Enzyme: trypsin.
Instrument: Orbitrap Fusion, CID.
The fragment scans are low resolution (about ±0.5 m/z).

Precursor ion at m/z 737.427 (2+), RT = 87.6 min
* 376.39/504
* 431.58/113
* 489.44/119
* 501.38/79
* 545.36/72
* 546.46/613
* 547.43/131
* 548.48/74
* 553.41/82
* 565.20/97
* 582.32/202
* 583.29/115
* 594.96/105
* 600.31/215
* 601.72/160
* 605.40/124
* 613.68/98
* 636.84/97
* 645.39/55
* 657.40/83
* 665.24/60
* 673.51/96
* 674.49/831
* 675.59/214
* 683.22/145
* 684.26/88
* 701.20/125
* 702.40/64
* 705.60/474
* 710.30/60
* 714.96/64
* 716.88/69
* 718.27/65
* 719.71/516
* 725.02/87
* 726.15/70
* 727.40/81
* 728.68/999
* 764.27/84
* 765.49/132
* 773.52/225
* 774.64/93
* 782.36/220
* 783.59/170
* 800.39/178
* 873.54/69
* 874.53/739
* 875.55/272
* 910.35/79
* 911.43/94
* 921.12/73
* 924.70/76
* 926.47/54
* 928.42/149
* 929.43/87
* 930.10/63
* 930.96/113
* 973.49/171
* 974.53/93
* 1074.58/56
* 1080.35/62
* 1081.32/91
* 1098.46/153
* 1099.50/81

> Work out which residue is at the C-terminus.
The residue is lysine (K).

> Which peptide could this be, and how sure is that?
SPTNTVTVQGLK[+229.1629] - confident

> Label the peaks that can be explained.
[(728.68, "precursor-18^2"), (674.49, "y_4"), (874.53, "y_6"), (546.46, "y_3"), (376.39, "y_1"), (875.55, "y_6 13C"), (773.52, "y_5"), (782.36, "b_8-18"), (600.31, "b_6"), (675.59, "y_4 13C"), (582.32, "b_6-18"), (800.39, "b_8"), (973.49, "y_7"), (1098.46, "b_11"), (928.42, "b_9"), (547.43, "y_3 13C"), (701.20, "b_7"), (489.44, "y_2"), (594.96, "y_9^2"), (911.43, "b_9-17"), (974.53, "y_7 13C"), (774.64, "y_5 13C"), (929.43, "b_9 13C"), (657.40, "y_4-17"), (1099.50, "b_11 13C"), (501.38, "b_5"), (910.35, "b_9-18"), (702.40, "b_7 13C"), (1074.58, "y_8"), (645.39, "y_10^2")]

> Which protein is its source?
Ephrin type-B receptor 2 (Ephb2, P54763), residues 488 to 499.